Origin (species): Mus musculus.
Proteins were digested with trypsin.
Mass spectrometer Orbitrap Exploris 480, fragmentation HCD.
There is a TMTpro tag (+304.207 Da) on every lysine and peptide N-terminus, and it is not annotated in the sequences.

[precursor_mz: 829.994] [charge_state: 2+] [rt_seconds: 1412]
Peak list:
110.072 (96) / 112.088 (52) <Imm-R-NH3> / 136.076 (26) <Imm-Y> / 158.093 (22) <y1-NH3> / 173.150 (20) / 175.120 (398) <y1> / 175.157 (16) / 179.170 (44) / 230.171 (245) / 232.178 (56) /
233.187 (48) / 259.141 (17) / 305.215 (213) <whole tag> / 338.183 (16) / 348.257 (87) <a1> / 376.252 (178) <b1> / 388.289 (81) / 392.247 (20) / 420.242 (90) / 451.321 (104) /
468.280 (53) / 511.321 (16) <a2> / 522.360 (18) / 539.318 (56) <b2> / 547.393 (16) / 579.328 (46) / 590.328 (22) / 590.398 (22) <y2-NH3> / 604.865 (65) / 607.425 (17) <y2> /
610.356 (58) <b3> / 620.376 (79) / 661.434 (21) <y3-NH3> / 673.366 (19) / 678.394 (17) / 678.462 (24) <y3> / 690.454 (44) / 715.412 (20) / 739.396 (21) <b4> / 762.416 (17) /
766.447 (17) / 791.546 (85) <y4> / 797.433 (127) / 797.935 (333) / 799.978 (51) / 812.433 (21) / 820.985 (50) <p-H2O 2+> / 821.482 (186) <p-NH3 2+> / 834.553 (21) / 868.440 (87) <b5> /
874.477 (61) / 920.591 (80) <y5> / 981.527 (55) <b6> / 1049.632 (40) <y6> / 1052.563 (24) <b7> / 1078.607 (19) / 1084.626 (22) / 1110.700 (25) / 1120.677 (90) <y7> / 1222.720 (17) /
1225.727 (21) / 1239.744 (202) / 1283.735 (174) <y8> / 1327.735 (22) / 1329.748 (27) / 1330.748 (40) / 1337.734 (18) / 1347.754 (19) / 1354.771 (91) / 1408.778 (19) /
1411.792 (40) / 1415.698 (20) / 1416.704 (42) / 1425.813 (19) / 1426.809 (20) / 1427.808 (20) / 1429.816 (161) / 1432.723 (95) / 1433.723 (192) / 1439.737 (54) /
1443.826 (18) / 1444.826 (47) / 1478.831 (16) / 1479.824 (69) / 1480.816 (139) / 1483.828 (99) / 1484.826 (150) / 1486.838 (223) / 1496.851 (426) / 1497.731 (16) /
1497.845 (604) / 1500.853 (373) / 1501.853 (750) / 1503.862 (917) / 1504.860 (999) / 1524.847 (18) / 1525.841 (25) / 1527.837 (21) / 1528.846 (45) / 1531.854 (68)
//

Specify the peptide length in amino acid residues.
The peptide is 9 residues long.

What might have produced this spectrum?
1. AYAEELAKR [99%]

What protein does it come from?
Very-long-chain 3-oxoacyl-CoA reductase (Hsd17b12, O70503), residues 65 to 73 (other genes whose proteins hold it: 1).

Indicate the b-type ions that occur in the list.
b1, b2, b3, b4, b5, b6 and b7.

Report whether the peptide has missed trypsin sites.
1, on the C-terminal side of K8.

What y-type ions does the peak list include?
y1, y2, y3, y4, y5, y6, y7 and y8.